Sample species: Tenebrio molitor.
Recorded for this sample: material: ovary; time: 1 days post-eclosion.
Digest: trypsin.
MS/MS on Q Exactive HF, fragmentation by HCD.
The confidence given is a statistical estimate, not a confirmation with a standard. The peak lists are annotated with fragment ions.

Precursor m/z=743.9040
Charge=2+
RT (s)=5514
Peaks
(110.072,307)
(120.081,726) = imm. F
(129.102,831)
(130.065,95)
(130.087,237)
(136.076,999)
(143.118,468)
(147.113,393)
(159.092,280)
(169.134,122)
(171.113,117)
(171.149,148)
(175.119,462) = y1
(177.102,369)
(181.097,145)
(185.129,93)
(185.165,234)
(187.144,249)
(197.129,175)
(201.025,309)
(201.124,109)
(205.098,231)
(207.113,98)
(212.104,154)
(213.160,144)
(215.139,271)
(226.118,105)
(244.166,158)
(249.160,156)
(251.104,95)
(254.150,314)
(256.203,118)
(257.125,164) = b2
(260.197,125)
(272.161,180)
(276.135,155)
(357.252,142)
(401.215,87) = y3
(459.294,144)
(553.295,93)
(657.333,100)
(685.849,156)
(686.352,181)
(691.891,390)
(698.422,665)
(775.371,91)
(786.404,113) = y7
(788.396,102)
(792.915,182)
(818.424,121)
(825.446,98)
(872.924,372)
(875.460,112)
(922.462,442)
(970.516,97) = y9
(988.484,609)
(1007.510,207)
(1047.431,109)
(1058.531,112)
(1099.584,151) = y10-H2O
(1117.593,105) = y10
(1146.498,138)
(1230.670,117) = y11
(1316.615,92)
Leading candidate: [Carbamidomethyl]-AQLFALTGVQPER (0.40)
Measured neutral mass: 1485.793 Da